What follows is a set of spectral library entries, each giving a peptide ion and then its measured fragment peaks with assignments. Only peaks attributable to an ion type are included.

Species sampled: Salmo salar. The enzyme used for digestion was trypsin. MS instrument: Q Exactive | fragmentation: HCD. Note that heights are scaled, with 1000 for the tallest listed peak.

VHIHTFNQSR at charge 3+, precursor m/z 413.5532
101.071/98 Imm-Q
110.072/1000 Imm-H
120.081/557 Imm-F
158.092/153 y1-17
175.119/597 y1
209.140/138 a2
237.135/302 b2
262.152/100 y2
294.667/108 b5^2
350.219/124 b3
390.212/158 y3
436.211/91 y7-18^2
504.251/365 y4
651.318/167 y5
752.365/149 y6
889.417/114 y7
Conf.: probable

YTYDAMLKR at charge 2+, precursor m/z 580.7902
136.075/1000 Imm-Y
158.092/43 y1-17
175.119/355 y1
237.123/574 a2
247.106/106 b2-18
265.118/169 b2
279.097/39 internal YD
303.214/58 y2
309.690/39 y5^2
350.133/30 internal YDA
367.204/60 y6^2
380.145/38 internal TYD
416.297/64 y3
448.737/132 y7^2
499.259/61 y8^2
547.336/86 y4
618.375/307 y5
733.400/272 y6
896.464/363 y7
997.509/118 y8
Conf.: confident

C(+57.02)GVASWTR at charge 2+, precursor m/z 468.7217
112.087/64 Imm-R-17
133.043/402 a1
143.118/52 internal VA-28
158.092/162 y1-17
159.092/233 Imm-W
171.112/60 internal VA
175.119/522 y1
190.064/165 a2
200.049/122 b2-18
218.059/843 b2
259.140/89 y2-17
276.165/129 y2
289.132/205 a3
317.127/594 b3
459.715/59 prec-18^2
462.244/117 y3
549.277/444 y4
620.314/1000 y5
719.383/315 y6
776.401/249 y7
Conf.: confident

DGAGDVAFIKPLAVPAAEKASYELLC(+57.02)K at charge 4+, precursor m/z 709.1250
101.071/73 internal GA-28
120.081/243 Imm-F
129.065/58 internal GA
129.102/844 y1-18
133.044/100 Imm-C(cam)
136.075/76 Imm-Y
141.102/77 internal PA-28
145.061/372 a2
147.113/122 y1
169.098/116 internal PA
171.112/49 internal VA
173.056/1000 b2
183.148/223 internal PL-28
211.144/155 internal PL
216.097/106 a3
219.113/126 internal AF
240.134/130 internal PAA
242.185/55 internal IK
244.092/304 b3
272.125/105 internal GDV
282.181/325 internal PLA
301.114/63 b4
307.144/299 y2
343.161/92 internal AGDV
381.248/148 internal PLAV
398.130/103 b5-18
493.922/187 y13^3
691.843/75 y12^2
733.314/60 b8
740.381/347 y13^2
825.437/65 y15^2
864.128/106 y24^3
912.444/102 y7
930.508/223 y17^2
983.480/153 y8
994.546/69 y18^2
1479.730/183 y13
Conf.: confident

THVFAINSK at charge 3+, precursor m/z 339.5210
110.072/293 Imm-H
120.081/1000 Imm-F
129.102/659 y1-18
130.086/360 y1-17
147.113/504 y1
174.087/124 internal NS-28
202.082/75 internal NS
209.140/61 internal HV-28
216.133/183 y2-18
221.102/100 b2-18
234.145/614 y2
237.136/99 internal HV
239.113/992 b2
247.144/66 internal VF
320.173/86 b3-18
330.180/107 y3-18
331.160/317 y3-17
348.187/632 y3
461.271/205 y4
485.250/283 b4
528.293/121 a5
538.275/70 b5-18
556.286/201 b5
Conf.: confident